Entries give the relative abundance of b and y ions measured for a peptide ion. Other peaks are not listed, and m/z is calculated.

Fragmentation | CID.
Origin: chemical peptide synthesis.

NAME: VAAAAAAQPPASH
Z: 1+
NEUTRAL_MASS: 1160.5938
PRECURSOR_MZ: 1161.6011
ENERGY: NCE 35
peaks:
508.251	100 = y5
1006.532	13 = b12
654.357	9 = b8
707.347	8 = y7
411.199	5 = y4
636.310	5 = y6
778.384	5 = y8
991.496	5 = y11
919.500	4 = b11
526.298	3 = b7
751.410	3 = b9
849.421	3 = y9
455.261	2 = b6
920.458	2 = y10
1062.533	2 = y12
848.462	1 = b10

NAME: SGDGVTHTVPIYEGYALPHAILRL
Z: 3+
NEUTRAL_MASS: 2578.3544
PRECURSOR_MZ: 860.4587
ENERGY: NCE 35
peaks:
819.520	100 = y7
824.386	33 = b16^2+
722.467	18 = y6
788.868	17 = b15^2+
932.604	17 = y8
1032.075	17 = y18^2+
707.336	16 = b14^2+
1003.641	16 = y9
1033.503	16 = b20^2+
410.264	15 = y7^2+
758.420	15 = y13^2+
963.546	15 = y17^2+
585.408	14 = y5
1064.537	12 = b11
997.984	11 = b19^2+
814.962	10 = y14^2+
913.022	10 = y16^2+
1224.637	10 = b23^2+
755.332	9 = b8
1082.599	9 = y19^2+
1146.587	9 = b22^2+
951.453	8 = b10
1090.045	8 = b21^2+
401.287	7 = y3
612.367	7 = y11^2+
654.284	7 = b7
1166.704	7 = y10
1223.726	7 = y11
514.371	6 = y4
614.304	6 = b12^2+
583.856	5 = y10^2+
880.928	5 = b17^2+
1413.664	5 = b14
361.737	4 = y6^2+
502.324	4 = y9^2+
678.825	4 = b13^2+
929.455	4 = b18^2+
1160.644	4 = y21^2+
1218.158	4 = y22^2+
1760.849	4 = b17
476.230	3 = b10^2+
517.225	3 = b6
1227.600	3 = b12
1352.769	3 = y12
1356.643	3 = b13
427.704	2 = b9^2+
466.806	2 = y8^2+
854.400	1 = b9
1246.668	1 = y23^2+
1515.832	1 = y13

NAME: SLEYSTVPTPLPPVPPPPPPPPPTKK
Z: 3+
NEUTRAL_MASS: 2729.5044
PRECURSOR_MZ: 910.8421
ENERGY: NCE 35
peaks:
976.074	100 = y19^2+
625.369	16 = y12^2+
771.956	9 = y15^2+
1025.609	9 = y20^2+
780.377	7 = b7
1119.648	7 = y22^2+
877.430	5 = b8
1076.132	5 = y21^2+
1481.789	5 = b14
528.316	4 = y10^2+
828.498	4 = y16^2+
1201.180	4 = y23^2+
764.466	3 = y7
861.519	3 = y8
978.478	3 = b9
1152.678	3 = y11
493.229	2 = b4
723.429	2 = y14^2+
1055.625	2 = y10
1188.615	2 = b11
1249.730	2 = y12
1265.701	2 = y24^2+
479.790	1 = y9^2+
576.842	1 = y11^2+
667.414	1 = y6
674.903	1 = y13^2+
681.309	1 = b6
958.572	1 = y9
1292.707	1 = b25^2+

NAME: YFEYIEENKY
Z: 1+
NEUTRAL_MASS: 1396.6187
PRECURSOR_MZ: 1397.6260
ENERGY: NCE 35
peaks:
958.452	100 = y7
682.304	94 = y5
974.414	78 = b7
845.372	64 = b6
1088.457	57 = b8
440.182	55 = b3
1216.552	54 = b9
603.245	49 = b4
795.388	49 = y6
716.329	45 = b5
1087.494	41 = y8
553.262	40 = y4
1234.563	37 = y9
424.219	9 = y3